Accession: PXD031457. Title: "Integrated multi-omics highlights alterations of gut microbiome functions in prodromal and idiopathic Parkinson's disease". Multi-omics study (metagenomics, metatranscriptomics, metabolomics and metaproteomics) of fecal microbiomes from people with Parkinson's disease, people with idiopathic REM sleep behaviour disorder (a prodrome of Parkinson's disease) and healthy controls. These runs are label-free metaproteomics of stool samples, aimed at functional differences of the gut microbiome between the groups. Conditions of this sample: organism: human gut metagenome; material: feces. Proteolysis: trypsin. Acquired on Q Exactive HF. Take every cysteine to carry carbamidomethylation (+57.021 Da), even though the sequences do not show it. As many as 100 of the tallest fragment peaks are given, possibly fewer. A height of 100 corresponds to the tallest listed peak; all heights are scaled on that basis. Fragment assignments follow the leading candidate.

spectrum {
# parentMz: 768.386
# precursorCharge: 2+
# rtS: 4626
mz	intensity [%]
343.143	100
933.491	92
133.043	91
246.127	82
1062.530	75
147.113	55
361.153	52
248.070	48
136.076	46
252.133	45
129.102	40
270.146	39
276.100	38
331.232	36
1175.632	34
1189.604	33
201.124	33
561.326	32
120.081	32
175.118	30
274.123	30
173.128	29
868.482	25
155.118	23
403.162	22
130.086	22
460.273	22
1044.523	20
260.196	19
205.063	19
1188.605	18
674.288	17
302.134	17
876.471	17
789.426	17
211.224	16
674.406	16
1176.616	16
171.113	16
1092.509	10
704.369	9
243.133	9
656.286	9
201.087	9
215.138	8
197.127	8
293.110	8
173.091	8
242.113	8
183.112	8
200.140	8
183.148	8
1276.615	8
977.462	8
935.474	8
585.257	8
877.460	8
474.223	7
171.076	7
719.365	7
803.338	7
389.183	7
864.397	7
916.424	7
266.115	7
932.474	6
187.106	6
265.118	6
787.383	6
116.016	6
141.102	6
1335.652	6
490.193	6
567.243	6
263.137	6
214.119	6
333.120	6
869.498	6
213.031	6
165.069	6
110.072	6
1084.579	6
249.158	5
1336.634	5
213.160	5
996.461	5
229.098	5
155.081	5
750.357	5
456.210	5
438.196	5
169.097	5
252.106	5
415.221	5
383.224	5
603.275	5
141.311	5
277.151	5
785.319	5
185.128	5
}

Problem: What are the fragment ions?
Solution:
129.102,y1-H2O
130.086,y1-NH3
133.043,imm C(cam)
147.113,y1
173.128,a2
183.112,b2-H2O
201.124,b2
260.196,y2
302.134,int. TEA
331.232,y3
343.143,b3-H2O
361.153,b3
403.162,int. CLE
415.221,int. ITEA
460.273,y4
474.223,b4
490.193,int. SCLE
561.326,y5
585.257,b5-H2O
603.275,b5
674.406,y6
789.426,y7
876.471,y8
877.460,y8 isotope
933.491,y9
1044.523,y10-H2O
1062.530,y10
1175.632,y11
1176.616,y11 isotope
1335.652,y12
1336.634,y12 isotope

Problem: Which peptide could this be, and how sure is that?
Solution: ISCLEGSDITEAIK
Assignment confidence: almost certain

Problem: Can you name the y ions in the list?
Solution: y1, y2, y3, y4, y5, y6, y7, y8, y9, y10, y11 and y12.